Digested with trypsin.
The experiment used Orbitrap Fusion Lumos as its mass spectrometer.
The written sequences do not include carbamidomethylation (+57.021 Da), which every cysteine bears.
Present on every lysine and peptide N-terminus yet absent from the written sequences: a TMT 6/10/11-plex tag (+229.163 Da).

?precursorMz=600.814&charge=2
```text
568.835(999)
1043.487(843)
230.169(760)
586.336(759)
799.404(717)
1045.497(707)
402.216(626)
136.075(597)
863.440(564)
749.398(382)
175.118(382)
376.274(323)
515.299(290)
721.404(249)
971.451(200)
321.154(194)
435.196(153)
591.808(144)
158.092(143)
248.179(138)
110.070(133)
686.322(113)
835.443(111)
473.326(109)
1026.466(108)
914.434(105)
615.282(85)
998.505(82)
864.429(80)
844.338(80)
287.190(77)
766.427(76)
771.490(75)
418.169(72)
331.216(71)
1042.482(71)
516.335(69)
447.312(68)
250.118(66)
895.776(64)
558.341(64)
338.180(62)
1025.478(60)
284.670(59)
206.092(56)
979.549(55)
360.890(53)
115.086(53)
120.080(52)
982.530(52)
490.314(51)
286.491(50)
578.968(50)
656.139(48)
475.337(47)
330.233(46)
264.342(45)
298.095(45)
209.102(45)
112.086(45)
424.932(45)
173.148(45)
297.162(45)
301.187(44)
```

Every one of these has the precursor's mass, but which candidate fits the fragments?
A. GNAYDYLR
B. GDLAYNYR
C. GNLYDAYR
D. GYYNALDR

Option B: GDLAYNYR. Compare the matched b and y ions: 3 for A, 12 for B, 5 for C and 3 for D.

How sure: 99%
Ions assigned:
  112.086 imm(R-NH3)
  136.075 imm(Y)
  158.092 y1-NH3
  175.118 y1
  230.169 tag ion
  287.190 b1
  321.154 y2-NH3
  338.180 y2
  402.216 b2
  435.196 y3-NH3
  515.299 b3
  558.341 a4
  586.336 b4
  591.808 parent-H2O²⁺
  615.282 y4
  686.322 y5
  721.404 a5
  749.398 b5
  799.404 y6
  835.443 a6
  863.440 b6
  914.434 y7